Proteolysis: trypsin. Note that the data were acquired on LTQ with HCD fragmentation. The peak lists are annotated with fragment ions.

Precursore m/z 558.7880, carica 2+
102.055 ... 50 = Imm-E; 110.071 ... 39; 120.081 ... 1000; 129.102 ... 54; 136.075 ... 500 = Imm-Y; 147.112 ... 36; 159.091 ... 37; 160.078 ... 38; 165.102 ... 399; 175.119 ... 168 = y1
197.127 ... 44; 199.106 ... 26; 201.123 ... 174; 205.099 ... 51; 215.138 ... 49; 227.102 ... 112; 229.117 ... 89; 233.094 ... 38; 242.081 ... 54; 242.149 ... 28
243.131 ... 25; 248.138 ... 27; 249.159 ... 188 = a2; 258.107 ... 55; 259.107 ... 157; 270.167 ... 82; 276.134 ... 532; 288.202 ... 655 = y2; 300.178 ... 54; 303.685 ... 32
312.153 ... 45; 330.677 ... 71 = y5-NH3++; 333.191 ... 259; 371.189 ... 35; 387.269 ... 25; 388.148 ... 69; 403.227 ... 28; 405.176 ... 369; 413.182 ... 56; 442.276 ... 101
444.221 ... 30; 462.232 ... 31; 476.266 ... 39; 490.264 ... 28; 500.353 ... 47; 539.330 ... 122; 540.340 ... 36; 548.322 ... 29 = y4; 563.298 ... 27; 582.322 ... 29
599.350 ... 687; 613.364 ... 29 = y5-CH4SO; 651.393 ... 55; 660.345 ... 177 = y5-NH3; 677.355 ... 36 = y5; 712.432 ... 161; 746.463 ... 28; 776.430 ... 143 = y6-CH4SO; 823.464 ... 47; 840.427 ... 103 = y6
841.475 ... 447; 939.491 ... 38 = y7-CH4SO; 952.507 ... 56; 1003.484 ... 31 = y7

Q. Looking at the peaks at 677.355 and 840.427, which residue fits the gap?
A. The gap amounts to 163.072; the matching residue is tyrosine (Y) at residue mass 163.063.

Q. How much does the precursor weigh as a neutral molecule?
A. 1115.561 Da [(m/z − 1.00728) × 2].

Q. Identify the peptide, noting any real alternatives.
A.
1. IYYELM(+15.99)IR | 90%

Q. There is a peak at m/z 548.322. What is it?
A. The peak at m/z 548.322 is y4: the last 4 residues (LMIR), charge 1+.

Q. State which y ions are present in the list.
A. y1, y2, y4, y5, y6 and y7.

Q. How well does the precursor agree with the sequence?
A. Expected m/z 558.7915; deviation -6.3 ppm.